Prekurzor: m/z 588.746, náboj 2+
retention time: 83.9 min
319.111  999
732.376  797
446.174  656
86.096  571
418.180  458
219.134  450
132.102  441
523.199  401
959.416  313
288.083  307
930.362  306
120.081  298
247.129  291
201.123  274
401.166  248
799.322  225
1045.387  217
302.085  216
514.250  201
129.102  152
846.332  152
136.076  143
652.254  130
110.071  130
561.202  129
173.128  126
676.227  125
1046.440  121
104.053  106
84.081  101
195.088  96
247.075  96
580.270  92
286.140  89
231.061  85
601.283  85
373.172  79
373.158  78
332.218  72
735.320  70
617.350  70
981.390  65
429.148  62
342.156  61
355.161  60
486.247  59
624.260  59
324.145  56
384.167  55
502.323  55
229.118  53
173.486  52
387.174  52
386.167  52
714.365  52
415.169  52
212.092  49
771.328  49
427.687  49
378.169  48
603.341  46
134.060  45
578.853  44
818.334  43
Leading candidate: YM[Oxidation]HGFFMDI
How sure: very high, 99%
PTMs: oxidation on M2
Elemental formula: C55H73N11O14S2
Theoretical neutral mass: 1175.4780 Da
Share of listed intensity explained: 33%
Bonds covered: 4 of 8
Source protein: Nucleolar protein 10 (NOL10, Q9BSC4)
Residues: 398-406
Taxon: Homo sapiens
Fragment ions: 86.10 (Imm-L/I); 132.10 (y1); 523.20 (b8++); 930.36 (b7); 120.08 (Imm-F); 247.13 (y2); 799.32 (b6); 1045.39 (b8); 136.08 (Imm-Y); 652.25 (b5); 110.07 (Imm-H); 104.05 (Imm-M); 735.32 (b6-CH4SO); 981.39 (b8-CH4SO); 342.16 (int HGF); 624.26 (a5); 384.17 (b3-CH4SO); 229.12 (y2-H2O); 771.33 (a6); 378.17 (y3)

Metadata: The analysed material came from Homo sapiens. The sample: run type: fraction series; strain: SK-N-MC expressing HLA-A*02:01; material: cells; health: Ewing sarcoma; treatment: interferon gamma; dose: 100 IU/mL; time: 24 h; extract: HLA class I peptides (bb7.2 immunoprecipitation); fraction: 1. The peptides were measured without protease digestion. Acquired on Orbitrap Fusion with HCD.